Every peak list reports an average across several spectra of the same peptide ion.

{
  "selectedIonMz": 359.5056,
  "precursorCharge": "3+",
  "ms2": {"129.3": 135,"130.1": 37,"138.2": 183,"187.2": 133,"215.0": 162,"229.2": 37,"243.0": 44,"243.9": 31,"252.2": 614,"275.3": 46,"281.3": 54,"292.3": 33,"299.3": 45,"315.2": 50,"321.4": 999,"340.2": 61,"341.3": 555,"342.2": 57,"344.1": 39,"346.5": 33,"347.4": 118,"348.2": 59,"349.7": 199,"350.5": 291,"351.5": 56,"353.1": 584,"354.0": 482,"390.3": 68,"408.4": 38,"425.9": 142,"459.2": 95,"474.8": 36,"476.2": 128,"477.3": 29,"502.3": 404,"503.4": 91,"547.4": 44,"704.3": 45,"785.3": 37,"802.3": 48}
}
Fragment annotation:
| m/z | ion |
|---|---|
| 252.2 | y4++ |
| 353.1 | b6-H3PO4++ |
| 138.2 | y2++ |
| 425.9 | y7-H3PO4++ |
| 129.3 | y1-H2O or y2-H2O++ |
| 476.2 | b4-H3PO4 |
| 459.2 | b3 |
| 390.3 | y3 |
| 802.3 | b6 |
| 275.3 | y2 |
| 704.3 | b6-H3PO4 |
| 130.1 | y1-NH3 |
| 474.8 | y7++ |
| 292.3 | b2 |
| 477.3 | b4-H3PO4 13C |
Top candidate: KYS[Phospho]DIDKK 98%
Modifications: phosphorylation on S3; Formula: C44H74N11O18P; Matched intensity: 35%; Order taken from the database: none

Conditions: Sample source (organism): Plasmodium falciparum. Tandem mass spectra were obtained by CID. MS2 resolution: low (0.5 m/z tolerance).